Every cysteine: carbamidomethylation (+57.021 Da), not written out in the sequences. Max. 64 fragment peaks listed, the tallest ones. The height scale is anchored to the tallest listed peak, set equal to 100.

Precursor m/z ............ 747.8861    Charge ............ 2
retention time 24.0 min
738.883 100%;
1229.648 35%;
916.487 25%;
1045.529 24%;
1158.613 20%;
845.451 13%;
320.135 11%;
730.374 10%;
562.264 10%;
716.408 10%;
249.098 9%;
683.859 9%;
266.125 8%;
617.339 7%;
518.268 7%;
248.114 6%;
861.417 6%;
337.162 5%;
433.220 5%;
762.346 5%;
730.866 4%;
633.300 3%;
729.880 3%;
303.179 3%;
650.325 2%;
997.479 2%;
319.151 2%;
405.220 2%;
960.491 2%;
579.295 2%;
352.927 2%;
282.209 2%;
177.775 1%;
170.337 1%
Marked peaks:
ion	m/z
y3 +AGR	303.179
y5 +SQ	518.268
y6 +V	617.339
y7 +V	716.408
y8 +E	845.451
y9 +A	916.487
y10 +E	1045.529
y11 +L	1158.613
y12 +A	1229.648
y13^2 +H	683.859
b2 +QH	266.125
b3 +A	337.162
b5 +LE	579.295
b6 +A	650.325
b2-H2O	248.114
b2-NH3	249.098
b3-H2O	319.151
b3-NH3	320.135
b4-NH3	433.220
b5-NH3	562.264
b6-NH3	633.300
b7-NH3	762.346
b8-NH3	861.417
b9-NH3	960.491
precursor-H2O^2	738.883
Likeliest peptide: QHALEAEVVSQAGR (confident)
Elemental formula: C62H103N21O22
Calculated monoisotopic mass: 1493.7587 Da
Precursor error: -0.7 ppm
Backbone bonds with an ion: 10 of 13
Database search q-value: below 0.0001
Taxon: Ferrimicrobium acidiphilum
Observed mass: 1493.758 Da
Order not shown by the fragments: S10-Q11, A12-R14

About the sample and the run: Derived from Ferrimicrobium acidiphilum DSM 19497. Conditions of this sample: strain: DSM 19497; material: cells. Cleaved with trypsin. Peptides were fragmented with HCD and the spectra were recorded on Orbitrap Fusion.